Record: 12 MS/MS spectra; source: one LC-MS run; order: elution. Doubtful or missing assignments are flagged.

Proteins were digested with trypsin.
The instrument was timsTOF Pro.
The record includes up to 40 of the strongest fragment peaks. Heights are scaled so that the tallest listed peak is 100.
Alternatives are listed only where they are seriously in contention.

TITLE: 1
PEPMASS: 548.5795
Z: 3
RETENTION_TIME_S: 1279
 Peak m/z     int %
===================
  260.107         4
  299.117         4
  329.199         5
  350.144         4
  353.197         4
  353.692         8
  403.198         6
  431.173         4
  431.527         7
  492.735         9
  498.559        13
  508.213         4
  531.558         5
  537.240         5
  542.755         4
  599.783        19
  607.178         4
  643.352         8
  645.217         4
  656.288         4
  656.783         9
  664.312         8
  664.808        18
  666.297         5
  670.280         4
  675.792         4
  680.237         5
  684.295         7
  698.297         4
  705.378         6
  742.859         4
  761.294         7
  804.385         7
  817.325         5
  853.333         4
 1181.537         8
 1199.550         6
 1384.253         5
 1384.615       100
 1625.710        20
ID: C(cam)VGENTYN(deam)GYRPGR [0.85] / something else [0.15]
Identified fragments: 1384.615 y12+ | 599.783 y10++ | 664.312 y11++ | 1181.537 y10-NH3+ | 684.295 y12-NH3++ | 705.378 y6+ | 329.199 y3+ | 542.755 y9++ | 260.107 b2+ | 698.297 b12-NH3++ | 299.117 b3-H2O+ | 353.197 y6++

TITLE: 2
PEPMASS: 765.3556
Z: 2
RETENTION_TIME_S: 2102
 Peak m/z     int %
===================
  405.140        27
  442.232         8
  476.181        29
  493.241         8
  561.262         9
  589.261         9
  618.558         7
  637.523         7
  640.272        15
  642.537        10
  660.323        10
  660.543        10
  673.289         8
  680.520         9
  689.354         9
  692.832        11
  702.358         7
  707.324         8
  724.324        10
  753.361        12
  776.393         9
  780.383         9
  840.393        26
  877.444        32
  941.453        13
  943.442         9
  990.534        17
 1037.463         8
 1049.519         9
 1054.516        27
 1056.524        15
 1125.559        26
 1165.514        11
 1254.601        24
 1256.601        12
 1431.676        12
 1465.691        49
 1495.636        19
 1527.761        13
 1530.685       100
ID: M(ox)QEALTSLMQM(diox)AK [0.50] / M(ox)QEALTSLM(diox)QMAK [0.40]
Localization is not certain.
Identified fragments, assuming the first: 476.181 b4+ | 405.140 b3+ | 1054.516 y9+ | 840.393 y7+ | 1125.559 y10+ | 1254.601 y11+ | 640.272 y5+ | 941.453 y8+ | 753.361 y6+ | 589.261 b5+ | 673.289 b6-NH3+

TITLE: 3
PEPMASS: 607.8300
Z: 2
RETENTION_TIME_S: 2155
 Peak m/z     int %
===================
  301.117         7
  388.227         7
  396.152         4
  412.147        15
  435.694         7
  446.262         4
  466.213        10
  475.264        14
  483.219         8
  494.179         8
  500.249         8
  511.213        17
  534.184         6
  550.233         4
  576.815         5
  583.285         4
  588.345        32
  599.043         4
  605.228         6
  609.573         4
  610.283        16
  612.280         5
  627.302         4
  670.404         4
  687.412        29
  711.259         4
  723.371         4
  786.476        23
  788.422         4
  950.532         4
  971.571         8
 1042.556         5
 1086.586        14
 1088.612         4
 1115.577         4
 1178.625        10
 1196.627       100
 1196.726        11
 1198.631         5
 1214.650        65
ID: QN(deam)GQVVLSGVGR [0.99]
Identified fragments: 1214.650 precursor+ | 588.345 y6+ | 687.412 y7+ | 786.476 y8+ | 511.213 b5-NH3+ | 610.283 b6-NH3+ | 412.147 b4-NH3+ | 475.264 y5+ | 1086.586 y11+ | 971.571 y10+ | 388.227 y4+ | 301.117 b3+ | 627.302 b6+ | 723.371 b7-NH3+

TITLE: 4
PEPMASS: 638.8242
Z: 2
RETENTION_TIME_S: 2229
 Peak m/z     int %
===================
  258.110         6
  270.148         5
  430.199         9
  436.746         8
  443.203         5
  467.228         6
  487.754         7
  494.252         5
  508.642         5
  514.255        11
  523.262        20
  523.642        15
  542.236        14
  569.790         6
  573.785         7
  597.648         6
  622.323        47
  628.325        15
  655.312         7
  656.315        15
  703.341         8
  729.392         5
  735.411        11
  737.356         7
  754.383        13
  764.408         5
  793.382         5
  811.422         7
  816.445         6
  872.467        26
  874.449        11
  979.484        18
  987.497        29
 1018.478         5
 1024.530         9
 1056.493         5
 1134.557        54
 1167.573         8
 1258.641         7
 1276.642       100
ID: AAFDHIVGYQR [0.75] / something else [0.25]
Identified fragments: 1276.642 precursor+ | 1134.557 y9+ | 622.323 y5+ | 987.497 y8+ | 872.467 y7+ | 523.262 y4+ | 542.236 b5+ | 754.383 b7+ | 735.411 y6+ | 436.746 y7++ | 811.422 b8+ | 655.312 b6+ | 494.252 y8++

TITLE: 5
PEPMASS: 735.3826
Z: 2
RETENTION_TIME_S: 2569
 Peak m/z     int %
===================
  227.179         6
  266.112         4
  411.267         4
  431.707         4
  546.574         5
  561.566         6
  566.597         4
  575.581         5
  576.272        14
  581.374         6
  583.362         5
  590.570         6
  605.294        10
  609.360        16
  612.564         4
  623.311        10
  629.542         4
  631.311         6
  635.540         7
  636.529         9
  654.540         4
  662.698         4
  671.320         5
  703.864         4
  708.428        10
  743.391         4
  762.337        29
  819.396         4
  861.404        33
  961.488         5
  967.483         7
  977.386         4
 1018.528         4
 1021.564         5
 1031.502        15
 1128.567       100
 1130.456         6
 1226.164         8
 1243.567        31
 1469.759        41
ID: LQQALDGLPTEQ(deam)R [0.20] / LQQALDGLPTEQR as its M+1 isotope [0.15] / LQ(deam)QALDGLPTEQR [0.15] / LQQ(deam)ALDGLPTEQR [0.10] / something else [0.40]
The 1 Da shift has two readings: isotope or deamidation.
Identified fragments, assuming the first: 1469.759 precursor+ | 631.311 y5+

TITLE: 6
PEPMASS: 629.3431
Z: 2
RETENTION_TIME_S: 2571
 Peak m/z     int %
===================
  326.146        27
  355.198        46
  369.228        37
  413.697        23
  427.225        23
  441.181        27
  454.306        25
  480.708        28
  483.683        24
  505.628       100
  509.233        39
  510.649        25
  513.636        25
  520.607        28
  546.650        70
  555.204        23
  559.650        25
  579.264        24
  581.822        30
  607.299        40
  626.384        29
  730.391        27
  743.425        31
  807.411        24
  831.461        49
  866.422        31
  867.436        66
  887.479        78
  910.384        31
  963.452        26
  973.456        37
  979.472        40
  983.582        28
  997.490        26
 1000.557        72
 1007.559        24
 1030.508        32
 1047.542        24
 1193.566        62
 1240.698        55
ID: QQIGSLSPADIK as its M+1 isotope [0.80] / something else [0.20]
Identified fragments: 887.479 y9+ | 1000.557 y10+ | 979.472 b10-H2O+ | 743.425 y7+ | 997.490 b10+ | 427.225 b4+

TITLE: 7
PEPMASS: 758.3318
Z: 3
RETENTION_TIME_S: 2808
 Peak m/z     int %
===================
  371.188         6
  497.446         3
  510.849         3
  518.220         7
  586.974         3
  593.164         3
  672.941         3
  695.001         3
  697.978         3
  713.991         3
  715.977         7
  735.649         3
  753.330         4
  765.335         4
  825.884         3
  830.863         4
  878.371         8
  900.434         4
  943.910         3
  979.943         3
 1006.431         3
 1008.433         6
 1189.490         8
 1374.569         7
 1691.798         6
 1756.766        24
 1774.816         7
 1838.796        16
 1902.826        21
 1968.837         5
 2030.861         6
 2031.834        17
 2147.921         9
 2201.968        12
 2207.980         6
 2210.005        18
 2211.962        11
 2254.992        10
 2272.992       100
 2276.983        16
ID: AGLEM(ox)PERPSWDQM(diox)MTFAK [0.15] / AGLEM(ox)PERPSW(diox)DQMMTFAK [0.10] / AGLEM(ox)PERPSWDQMM(diox)TFAK [0.10] / something else [0.65]
Localization is not certain.
Identified fragments, assuming the first: 2272.992 precursor+ | 1902.826 y15+ | 2031.834 y16+ | 1838.796 y15-CH4SO+ | 2201.968 y18+ | 878.371 y14++ | 1189.490 y9+ | 518.220 b5+ | 371.188 b4+ | 900.434 b8+ | 765.335 y12++

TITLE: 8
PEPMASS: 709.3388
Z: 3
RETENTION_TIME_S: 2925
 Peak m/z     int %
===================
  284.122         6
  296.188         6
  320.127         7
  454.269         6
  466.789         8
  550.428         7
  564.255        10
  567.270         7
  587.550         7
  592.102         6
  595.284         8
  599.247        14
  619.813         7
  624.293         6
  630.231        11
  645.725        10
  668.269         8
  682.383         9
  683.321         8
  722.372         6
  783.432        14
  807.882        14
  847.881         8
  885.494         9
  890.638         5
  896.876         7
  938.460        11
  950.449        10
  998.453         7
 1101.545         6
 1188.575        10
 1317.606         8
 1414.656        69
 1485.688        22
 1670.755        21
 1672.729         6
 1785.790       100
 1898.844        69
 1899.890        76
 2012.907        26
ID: INLN(deam)GGAAPESGC(cam)TTDLIGHK [0.65] / IN(deam)LNGGAAPESGC(cam)TTDLIGHK [0.20] / something else [0.15]
Localization is not certain.
Identified fragments, assuming the first: 1785.790 y18+ | 1414.656 y13+ | 1898.844 y19+ | 2012.907 y20+ | 1485.688 y14+ | 1670.755 y17+ | 783.432 y7+ | 938.460 b10+ | 1188.575 y11+ | 682.383 y6+ | 1317.606 y12+ | 998.453 y20-NH3++ | 1101.545 y10+ | 624.293 b7-NH3+ | 1672.729 b17+ | 454.269 y4+

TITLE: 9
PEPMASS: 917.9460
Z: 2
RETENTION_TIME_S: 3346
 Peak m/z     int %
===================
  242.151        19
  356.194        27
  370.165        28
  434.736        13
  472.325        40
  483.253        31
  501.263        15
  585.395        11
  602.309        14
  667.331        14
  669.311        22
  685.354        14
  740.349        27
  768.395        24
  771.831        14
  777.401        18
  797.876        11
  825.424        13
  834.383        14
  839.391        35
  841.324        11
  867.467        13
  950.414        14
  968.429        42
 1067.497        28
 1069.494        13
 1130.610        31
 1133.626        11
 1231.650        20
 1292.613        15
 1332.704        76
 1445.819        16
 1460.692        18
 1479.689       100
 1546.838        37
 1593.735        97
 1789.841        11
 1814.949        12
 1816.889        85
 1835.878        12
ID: (cam)-IANPTDVVEGYGDVSNK [0.40] / something else [0.60]
Identified fragments: 1479.689 y14+ | 1593.735 y15+ | 968.429 y9+ | 839.391 y8+ | 1067.497 y10+ | 356.194 b3+ | 740.349 y14++ | 768.395 b7+ | 669.311 b6+ | 242.151 b2+ | 950.414 y9-H2O+ | 867.467 b8+

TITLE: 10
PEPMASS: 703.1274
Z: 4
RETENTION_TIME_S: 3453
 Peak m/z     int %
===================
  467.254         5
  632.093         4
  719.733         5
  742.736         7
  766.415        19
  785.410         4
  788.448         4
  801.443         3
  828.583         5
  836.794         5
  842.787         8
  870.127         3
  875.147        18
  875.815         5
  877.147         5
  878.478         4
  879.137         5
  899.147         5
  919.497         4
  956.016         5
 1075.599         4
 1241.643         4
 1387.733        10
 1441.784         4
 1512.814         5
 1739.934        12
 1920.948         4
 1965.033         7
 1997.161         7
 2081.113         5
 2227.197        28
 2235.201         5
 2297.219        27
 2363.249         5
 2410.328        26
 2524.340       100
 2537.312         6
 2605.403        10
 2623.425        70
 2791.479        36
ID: GQVNLAAGYARPIRTNVELPQAVQDK as its M+1 isotope [0.40] / something else [0.60]
Identified fragments: 2524.340 y23+ | 2623.425 y24+ | 2297.219 y21+ | 2410.328 y22+ | 766.415 y21+++ | 875.147 y24+++ | 2605.403 y24-H2O+ | 742.736 y20+++ | 2081.113 y18-NH3+ | 956.016 b18++ | 785.410 y7+

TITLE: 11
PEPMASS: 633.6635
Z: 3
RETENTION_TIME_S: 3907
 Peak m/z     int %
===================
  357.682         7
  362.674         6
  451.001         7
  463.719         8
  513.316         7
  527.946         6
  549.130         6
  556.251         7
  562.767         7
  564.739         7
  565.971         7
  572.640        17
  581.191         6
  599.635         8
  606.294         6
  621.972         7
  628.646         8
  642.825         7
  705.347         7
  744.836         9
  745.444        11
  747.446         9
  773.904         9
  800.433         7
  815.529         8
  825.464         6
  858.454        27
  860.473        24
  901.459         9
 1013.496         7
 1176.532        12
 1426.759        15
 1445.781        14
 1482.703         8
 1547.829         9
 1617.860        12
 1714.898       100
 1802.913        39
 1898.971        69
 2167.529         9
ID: PSPATTFSHLDATVVLSR [0.85] / something else [0.15]
Identified fragments: 1714.898 y16+ | 1898.971 precursor+ | 860.473 y8+ | 1445.781 y13+ | 1617.860 y15+ | 745.444 y7+ | 901.459 y17++ | 773.904 y14++ | 463.719 b9++ | 800.433 y15-H2O++

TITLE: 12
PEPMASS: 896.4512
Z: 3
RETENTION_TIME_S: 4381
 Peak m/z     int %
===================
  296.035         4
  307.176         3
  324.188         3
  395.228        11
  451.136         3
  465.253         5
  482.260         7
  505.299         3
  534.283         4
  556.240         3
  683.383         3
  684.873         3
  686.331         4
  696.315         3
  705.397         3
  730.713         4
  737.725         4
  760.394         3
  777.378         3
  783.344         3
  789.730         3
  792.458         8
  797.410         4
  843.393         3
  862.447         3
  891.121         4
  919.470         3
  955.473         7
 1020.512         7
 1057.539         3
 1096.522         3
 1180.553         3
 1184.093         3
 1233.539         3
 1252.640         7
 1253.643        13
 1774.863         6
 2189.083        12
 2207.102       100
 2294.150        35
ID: unassigned